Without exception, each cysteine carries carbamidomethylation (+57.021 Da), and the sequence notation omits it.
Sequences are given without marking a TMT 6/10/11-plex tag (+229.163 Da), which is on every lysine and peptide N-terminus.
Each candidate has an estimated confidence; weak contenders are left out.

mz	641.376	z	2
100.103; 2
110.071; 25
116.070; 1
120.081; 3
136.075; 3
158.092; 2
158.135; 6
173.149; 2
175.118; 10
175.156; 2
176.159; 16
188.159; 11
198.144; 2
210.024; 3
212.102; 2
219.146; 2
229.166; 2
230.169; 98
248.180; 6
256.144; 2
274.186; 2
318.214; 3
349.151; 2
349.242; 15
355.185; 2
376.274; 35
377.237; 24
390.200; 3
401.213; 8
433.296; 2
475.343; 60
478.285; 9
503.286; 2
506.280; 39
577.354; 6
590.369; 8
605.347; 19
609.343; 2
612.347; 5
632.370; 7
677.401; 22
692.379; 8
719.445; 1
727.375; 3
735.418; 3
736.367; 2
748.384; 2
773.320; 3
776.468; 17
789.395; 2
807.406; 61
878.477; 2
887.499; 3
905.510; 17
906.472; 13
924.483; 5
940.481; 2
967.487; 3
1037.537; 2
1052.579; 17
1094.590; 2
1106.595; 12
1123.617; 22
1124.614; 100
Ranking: {"FEVSDVK": "99%"}
Mods: only the fixed ones
Molecular formula: C53[13C]8H98N10[15N]2O17
Matched intensity: 60%
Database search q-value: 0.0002
Taxon: Nematostella vectensis
Neutral mass: 1280.737 Da
Residues the ladder does not order: none
What each peak is:
100.103; 2 unknown
110.071; 25 unknown
116.070; 1 unknown
120.081; 3 imm(F)
136.075; 3 unknown
158.092; 2 unknown
158.135; 6 unknown
173.149; 2 unknown
175.118; 10 unknown
175.156; 2 unknown
176.159; 16 unknown
188.159; 11 unknown
198.144; 2 unknown
210.024; 3 unknown
212.102; 2 unknown
219.146; 2 unknown
229.166; 2 unknown
230.169; 98 intact tag
248.180; 6 unknown
256.144; 2 unknown
274.186; 2 unknown
318.214; 3 unknown
349.151; 2 unknown
349.242; 15 a1
355.185; 2 unknown
376.274; 35 y1
377.237; 24 b1
390.200; 3 unknown
401.213; 8 unknown
433.296; 2 unknown
475.343; 60 y2
478.285; 9 a2
503.286; 2 unknown
506.280; 39 b2
577.354; 6 a3
590.369; 8 y3
605.347; 19 b3
609.343; 2 unknown
612.347; 5 unknown
632.370; 7 prec-18^2
677.401; 22 y4
692.379; 8 b4
719.445; 1 unknown
727.375; 3 unknown
735.418; 3 unknown
736.367; 2 unknown
748.384; 2 unknown
773.320; 3 unknown
776.468; 17 y5
789.395; 2 b5-18
807.406; 61 b5
878.477; 2 a6
887.499; 3 y6-18
905.510; 17 y6
906.472; 13 b6
924.483; 5 unknown
940.481; 2 unknown
967.487; 3 unknown
1037.537; 2 unknown
1052.579; 17 unknown
1094.590; 2 unknown
1106.595; 12 unknown
1123.617; 22 unknown
1124.614; 100 unknown

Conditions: The sample was obtained from Nematostella vectensis. Experimental condition: material: decellularized mesoglea (extracellular matrix). The proteins were cleaved with trypsin. MS/MS acquired on Q Exactive.